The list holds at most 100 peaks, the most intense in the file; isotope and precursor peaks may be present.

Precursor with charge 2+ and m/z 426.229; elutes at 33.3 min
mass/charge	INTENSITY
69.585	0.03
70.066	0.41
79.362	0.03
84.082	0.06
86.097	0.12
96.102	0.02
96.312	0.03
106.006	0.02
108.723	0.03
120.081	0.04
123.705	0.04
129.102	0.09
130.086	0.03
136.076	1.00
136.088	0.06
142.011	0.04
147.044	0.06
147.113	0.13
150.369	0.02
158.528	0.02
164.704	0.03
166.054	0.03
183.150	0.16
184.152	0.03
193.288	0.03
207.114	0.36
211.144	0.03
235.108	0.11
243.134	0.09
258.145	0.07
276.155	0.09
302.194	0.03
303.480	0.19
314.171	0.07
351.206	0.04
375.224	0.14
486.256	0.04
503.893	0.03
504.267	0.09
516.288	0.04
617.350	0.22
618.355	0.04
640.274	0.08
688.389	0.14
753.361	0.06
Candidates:
#1 YALEVEK [almost certain]
Molecular formula: C39H62N8O13
Monoisotopic mass: 850.4436 Da
Share of listed intensity explained: 64%
Backbone bonds with an ion: 6 of 6
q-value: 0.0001
Precursor neutral mass: 850.443 Da
Identified fragments:
84.08: imm. K-NH3
86.10: imm. L/I
129.10: y1-H2O
130.09: y1-NH3
136.08: imm. Y
147.11: y1
207.11: a2
235.11: b2
243.13: internal-LE
258.15: y2-H2O
276.16: y2
314.17: internal-ALE
375.22: y3
486.26: y4-H2O
504.27: y4
617.35: y5
618.36: y5 M+1
688.39: y6

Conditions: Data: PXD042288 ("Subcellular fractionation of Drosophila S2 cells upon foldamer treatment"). The sample analysed here came from Drosophila melanogaster. Sample details: material: cultured cells; medium: Schneider's Drosophila medium; time: 48 h. Protease for the digest: trypsin. Note that the data were acquired on Q Exactive HF with HCD fragmentation.